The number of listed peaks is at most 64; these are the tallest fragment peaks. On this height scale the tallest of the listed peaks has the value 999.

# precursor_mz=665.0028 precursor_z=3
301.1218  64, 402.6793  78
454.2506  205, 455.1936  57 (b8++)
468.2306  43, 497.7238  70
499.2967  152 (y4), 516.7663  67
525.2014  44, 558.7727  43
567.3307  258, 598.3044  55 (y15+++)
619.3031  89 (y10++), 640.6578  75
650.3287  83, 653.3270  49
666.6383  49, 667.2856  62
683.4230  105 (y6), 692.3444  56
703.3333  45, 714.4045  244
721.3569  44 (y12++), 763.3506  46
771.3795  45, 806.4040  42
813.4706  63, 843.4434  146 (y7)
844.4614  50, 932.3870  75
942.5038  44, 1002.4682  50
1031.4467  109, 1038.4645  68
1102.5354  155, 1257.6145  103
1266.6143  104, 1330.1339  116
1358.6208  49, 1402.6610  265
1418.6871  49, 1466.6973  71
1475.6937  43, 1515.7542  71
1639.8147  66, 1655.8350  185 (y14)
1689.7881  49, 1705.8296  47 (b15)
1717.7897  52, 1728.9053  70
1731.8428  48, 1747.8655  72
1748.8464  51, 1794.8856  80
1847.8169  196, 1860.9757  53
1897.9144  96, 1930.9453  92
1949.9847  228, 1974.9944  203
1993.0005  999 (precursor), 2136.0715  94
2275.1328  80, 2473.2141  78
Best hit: SLHTLFGDKLC(+57.02)AIPNLR plus a calcium ion in place of two protons (+37.947 Da), site not determined, 40% or other, 60%
Observed mass: 1991.987 Da

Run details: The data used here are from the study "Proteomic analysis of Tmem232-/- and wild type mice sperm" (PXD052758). The analysed material came from Mus musculus. Recorded for this sample: material: sperm from caudal epididymis; time: 8 weeks old; multiplexed genotypes: Tmem232 knockout and wild type. Enzyme used for proteolysis: trypsin. Acquisition instrument: timsTOF Pro. Fragment m/z values are singly charged equivalents where a charge could be assigned, and as recorded otherwise.